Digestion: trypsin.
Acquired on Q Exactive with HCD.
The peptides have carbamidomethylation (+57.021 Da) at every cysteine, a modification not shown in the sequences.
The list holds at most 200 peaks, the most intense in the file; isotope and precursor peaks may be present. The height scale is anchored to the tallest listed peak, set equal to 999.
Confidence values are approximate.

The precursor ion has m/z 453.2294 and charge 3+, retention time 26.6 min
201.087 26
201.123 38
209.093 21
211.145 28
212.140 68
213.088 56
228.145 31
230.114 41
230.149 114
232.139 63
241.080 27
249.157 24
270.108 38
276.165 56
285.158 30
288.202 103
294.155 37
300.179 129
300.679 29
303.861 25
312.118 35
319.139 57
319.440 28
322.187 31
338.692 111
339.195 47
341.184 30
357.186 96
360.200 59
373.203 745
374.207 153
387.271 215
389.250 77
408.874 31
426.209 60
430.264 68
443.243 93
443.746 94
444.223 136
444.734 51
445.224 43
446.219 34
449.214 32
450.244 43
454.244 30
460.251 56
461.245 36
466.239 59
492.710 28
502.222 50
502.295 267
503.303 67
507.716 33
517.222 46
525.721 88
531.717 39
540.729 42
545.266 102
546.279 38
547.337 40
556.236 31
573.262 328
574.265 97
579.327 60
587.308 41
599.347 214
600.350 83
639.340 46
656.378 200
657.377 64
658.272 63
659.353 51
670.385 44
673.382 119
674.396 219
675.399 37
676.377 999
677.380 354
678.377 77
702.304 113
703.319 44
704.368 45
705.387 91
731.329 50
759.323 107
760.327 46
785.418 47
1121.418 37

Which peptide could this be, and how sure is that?
1) RAESEEGPDVLR (high, 99%)

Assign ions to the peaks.
b5 (573.262) | y4 (502.295) | y3 (387.271) | y5 (599.347) | y6 (656.378) | b4 (444.223) | y5^2+ (300.179) | b6 (702.304) | b7 (759.323) | y2 (288.202) | a5 (545.266) | b5 13C (574.265) | b3 (357.186) | y5 13C (600.350) | y6 13C (657.377) | b4-18 (426.209) | a7 (731.329) | y7 (785.418) | b7 13C (760.327) | y6-17 (639.340) | b4 13C (445.224) | int. GPD (270.108) | y8-17^2+ (449.214) | b2 (228.145) | b5-17 (556.236) | y5^2+ 13C (300.679)

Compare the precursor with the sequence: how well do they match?
By calculation the m/z is 453.2284, which means an error of +2.2 ppm.

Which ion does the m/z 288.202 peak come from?
For m/z 288.202, the assignment is y2: the last 2 residues (LR), charge 1+.

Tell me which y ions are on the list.
y2, y3, y4, y5, y6 and y7.

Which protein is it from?
Protein transport protein Sec23B (SEC23B, Q15437), residues 535 to 546.